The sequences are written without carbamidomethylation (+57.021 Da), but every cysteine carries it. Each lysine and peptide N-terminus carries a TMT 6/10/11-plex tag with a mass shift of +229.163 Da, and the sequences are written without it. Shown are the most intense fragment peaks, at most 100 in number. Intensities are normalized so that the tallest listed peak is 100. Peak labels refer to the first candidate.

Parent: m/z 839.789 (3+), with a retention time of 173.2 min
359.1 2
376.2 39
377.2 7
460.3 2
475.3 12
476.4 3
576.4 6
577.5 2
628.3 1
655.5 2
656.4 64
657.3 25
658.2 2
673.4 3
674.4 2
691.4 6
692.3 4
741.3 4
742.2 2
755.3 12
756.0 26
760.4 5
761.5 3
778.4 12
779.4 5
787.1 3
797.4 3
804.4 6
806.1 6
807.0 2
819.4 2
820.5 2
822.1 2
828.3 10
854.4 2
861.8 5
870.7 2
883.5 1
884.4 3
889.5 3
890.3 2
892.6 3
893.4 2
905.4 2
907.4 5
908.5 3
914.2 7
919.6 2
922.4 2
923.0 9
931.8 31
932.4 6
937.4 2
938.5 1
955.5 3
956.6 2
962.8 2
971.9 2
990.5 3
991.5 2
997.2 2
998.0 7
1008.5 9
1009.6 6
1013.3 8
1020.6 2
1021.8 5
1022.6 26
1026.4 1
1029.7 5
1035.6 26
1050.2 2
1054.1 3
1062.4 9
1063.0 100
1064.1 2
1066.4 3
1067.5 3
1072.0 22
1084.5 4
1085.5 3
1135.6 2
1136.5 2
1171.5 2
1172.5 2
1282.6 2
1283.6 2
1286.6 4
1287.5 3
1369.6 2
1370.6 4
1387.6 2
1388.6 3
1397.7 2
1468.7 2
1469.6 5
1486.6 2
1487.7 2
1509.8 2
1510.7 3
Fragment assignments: 376.2 is y1 +K, 475.3 is y2 +V, 576.4 is y3 +T, 691.4 is y4 +D, 778.4 is y5 +S, 1008.5 is y7 +TE, 931.8 is y15++, 1029.7 is y17++ +PV, 460.3 is b2 +ET, 656.4 is b4 +PV, 1020.6 is b8, 1135.6 is b9 +D, 1282.6 is b10 +F, 1509.8 is b12 +NL, 755.3 is b12++, 1072.0 is b18++, 673.4 is y4-H2O, 760.4 is y5-H2O, 1013.3 is b17-H2O++, 1062.4 is b18-H2O++, 377.2 is y1 iso1, 476.4 is y2 iso1, 577.5 is y3 iso1, 657.3 is b4 iso1, 674.4 is y4-H2O iso1, 779.4 is y5 iso1, 1009.6 is y7 iso1, 1283.6 is b10 iso1
Rank 1: ETPVPPGLDFNLTESDTVK
Estimated probability: 0.99
Other contenders: none in contention
Share of listed intensity explained: 44%
Backbone bonds with an ion: 11 of 18
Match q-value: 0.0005
Observed mass: 2516.345 Da

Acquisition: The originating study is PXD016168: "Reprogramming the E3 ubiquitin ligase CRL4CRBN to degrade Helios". The sample material stems from Homo sapiens. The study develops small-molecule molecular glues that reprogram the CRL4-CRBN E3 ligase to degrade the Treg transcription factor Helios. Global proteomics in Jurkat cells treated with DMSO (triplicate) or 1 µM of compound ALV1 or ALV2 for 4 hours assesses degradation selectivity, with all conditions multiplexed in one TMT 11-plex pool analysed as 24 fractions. Conditions of this sample: run type: fraction series; strain: Jurkat; material: cells; health: T-cell acute lymphoblastic leukemia cell line; time: 4 hours; tmt channels: vehicle (DMSO) x3, ALV1 1 µM, ALV2 1 µM; fraction: 2. Proteins were cut into peptides with trypsin. Mass spectrometer Orbitrap Fusion Lumos, fragmentation CID. Expect fragment mass errors of up to 0.5 m/z.